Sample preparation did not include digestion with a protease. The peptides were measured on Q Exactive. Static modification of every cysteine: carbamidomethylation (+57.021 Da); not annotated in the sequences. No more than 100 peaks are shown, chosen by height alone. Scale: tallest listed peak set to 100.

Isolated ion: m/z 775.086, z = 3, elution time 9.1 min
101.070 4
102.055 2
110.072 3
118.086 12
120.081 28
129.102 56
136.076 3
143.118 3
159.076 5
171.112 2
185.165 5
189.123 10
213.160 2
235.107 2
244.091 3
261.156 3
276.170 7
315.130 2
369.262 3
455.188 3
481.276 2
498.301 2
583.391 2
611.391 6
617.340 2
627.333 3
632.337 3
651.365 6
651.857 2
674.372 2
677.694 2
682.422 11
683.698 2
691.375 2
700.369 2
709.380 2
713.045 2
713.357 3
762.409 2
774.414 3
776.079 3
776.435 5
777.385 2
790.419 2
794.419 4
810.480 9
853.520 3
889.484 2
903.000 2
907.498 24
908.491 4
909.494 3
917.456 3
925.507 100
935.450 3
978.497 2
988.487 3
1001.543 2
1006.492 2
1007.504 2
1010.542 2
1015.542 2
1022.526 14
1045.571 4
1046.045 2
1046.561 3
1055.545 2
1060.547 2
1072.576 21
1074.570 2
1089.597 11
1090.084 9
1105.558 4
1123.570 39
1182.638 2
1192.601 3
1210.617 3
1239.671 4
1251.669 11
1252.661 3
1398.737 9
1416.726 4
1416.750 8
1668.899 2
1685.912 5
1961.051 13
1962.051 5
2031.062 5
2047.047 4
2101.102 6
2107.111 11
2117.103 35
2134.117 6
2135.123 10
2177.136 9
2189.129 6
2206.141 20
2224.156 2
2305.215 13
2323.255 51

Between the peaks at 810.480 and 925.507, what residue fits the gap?
A difference of 115.027 is observed; it matches aspartate (D), residue mass 115.027.

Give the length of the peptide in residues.
Peptide length = 20 residues.

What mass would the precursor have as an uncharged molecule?
Result 2322.236 Da; calc: (m/z − 1.00728) × 3.

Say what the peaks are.
118.086: y1+ +V | 189.123: y2+ +A | 794.419: y7+ | 907.498: y8+ +L | 1022.526: y9+ +D | 1123.570: y10+ +T | 1251.669: y11+ +K | 1398.737: y12+ +F | 213.160: b2+ +LV | 369.262: b3+ +R | 498.301: b4+ +E | 611.391: b5+ +I | 682.422: b6+ +A | 810.480: b7+ +Q | 925.507: b8+ +D | 1072.576: b9+ +F | 651.365: b11++ +KT | 1416.750: b12+ +D | 1685.912: b14+ +LR | 1961.051: b16+ +FQ | 2135.123: b18+ +SS | 2206.141: b19+ +A | 171.112: y2-H2O+ | 777.385: y7-NH3+ | 889.484: y8-H2O+ | 1105.558: y10-H2O+ | 617.340: y11-H2O++ | 481.276: b4-NH3+ | 1055.545: b9-NH3+ | 700.369: b12-NH3++ | 1668.899: b14-NH3+ | 2031.062: b17-NH3+ | 1015.542: b17-H2O++ | 2117.103: b18-H2O+ | 2189.129: b19-NH3+ | 185.165: a2+ | 583.391: a5+ | 159.076: int(SA) | 244.091: int(QD) | 276.170: int(FK) | 315.130: int(AQD) | 101.070: immonium Q | 102.055: immonium E | 120.081: immonium F | 1962.051: b16+ isotope

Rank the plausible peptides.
{"LVREIAQDFKTDLRFQSSAV": 0.99}

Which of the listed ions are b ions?
b2, b3, b4, b5, b6, b7, b8, b9, b11, b12, b14, b16, b18 and b19.

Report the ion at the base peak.
The signal at m/z 925.507 is annotated b8+: the first 8 residues (LVREIAQD), charge 1+.